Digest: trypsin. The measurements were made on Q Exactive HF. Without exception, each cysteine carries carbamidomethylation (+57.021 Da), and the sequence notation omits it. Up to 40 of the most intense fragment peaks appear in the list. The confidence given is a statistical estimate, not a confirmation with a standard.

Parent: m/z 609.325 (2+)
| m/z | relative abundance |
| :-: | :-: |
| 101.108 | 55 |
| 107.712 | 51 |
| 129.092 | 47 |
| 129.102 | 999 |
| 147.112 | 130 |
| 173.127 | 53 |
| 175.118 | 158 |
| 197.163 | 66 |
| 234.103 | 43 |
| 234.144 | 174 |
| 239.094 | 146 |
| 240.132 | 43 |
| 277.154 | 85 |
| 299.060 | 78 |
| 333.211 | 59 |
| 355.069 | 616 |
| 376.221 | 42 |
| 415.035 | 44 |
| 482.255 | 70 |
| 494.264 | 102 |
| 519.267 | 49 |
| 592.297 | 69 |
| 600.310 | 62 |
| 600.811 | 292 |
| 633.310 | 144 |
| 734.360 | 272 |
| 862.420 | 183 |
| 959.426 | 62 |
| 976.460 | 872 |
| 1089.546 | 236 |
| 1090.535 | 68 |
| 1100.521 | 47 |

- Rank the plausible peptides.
  KINQTNAICR
Confidence: near certain, 99%
Competing matches: none found

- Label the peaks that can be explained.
  976.460 = y8; 600.811 = parent-NH3^2; 734.360 = y6; 1089.546 = y9; 862.420 = y7; 175.118 = y1; 633.310 = y5; 959.426 = y8-NH3; 600.310 = parent-H2O^2; 101.108 = a1; 519.267 = y4

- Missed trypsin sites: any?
  missed=1; after K1.

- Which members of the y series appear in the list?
  y1, y4, y5, y6, y7, y8 and y9.